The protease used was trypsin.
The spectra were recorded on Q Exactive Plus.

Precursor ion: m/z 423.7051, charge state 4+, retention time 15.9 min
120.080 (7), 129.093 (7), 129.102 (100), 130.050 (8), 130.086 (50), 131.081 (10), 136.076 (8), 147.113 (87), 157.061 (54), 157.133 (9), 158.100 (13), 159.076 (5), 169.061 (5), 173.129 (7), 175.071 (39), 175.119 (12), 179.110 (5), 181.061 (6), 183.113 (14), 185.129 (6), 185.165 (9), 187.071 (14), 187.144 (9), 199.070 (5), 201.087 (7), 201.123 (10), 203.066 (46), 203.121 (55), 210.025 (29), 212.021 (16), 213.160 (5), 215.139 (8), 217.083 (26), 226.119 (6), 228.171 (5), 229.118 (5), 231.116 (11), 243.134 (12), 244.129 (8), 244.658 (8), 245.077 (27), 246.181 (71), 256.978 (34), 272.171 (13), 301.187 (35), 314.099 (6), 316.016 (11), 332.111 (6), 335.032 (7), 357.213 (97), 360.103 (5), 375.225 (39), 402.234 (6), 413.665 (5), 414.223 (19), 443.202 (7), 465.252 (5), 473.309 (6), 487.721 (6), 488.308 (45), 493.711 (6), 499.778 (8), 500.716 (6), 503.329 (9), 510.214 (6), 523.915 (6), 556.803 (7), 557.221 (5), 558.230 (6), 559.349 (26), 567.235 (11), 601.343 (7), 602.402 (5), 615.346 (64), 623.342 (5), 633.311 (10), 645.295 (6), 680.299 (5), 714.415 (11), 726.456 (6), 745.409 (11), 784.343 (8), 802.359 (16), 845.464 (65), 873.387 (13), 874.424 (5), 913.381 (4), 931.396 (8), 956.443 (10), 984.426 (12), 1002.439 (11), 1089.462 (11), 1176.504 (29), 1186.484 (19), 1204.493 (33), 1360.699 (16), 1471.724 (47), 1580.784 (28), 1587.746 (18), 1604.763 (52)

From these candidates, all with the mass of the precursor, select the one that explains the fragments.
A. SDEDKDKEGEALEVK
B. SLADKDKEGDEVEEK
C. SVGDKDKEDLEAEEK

Option: A; peptide: SDEDKDKEGEALEVK.

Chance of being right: 0.99
Labelled peaks:
* 129.102 = y1-H2O
* 130.086 = y1-NH3
* 147.113 = y1
* 157.133 = internal AL-CO
* 159.076 = internal EG-CO
* 169.061 = internal EG-H2O
* 175.071 = a2
* 179.110 = y3-H2O^2
* 185.129 = internal AL
* 187.071 = internal EG
* 201.087 = internal EA
* 201.123 = internal EV-CO
* 203.066 = b2
* 215.139 = internal LE-CO
* 217.083 = internal DE-CO
* 228.171 = y2-H2O
* 229.118 = internal EV
* 243.134 = internal LE
* 244.129 = internal DK
* 244.658 = y4^2
* 245.077 = internal DE
* 246.181 = y2
* 314.099 = b3-H2O
* 332.111 = b3
* 357.213 = y3-H2O
* 360.103 = internal DED
* 375.225 = y3
* 488.308 = y4
* 493.711 = b9-H2O^2
* 557.221 = b5-H2O
* 558.230 = b10-H2O^2
* 559.349 = y5
* 567.235 = b10^2
* 623.342 = y11^2
* 745.409 = y7
* 1176.504 = a11
* 1186.484 = b11-H2O
* 1204.493 = b11
* 1360.699 = y12
* 1471.724 = y13-H2O
* 1587.746 = y14-NH3
* 1604.763 = y14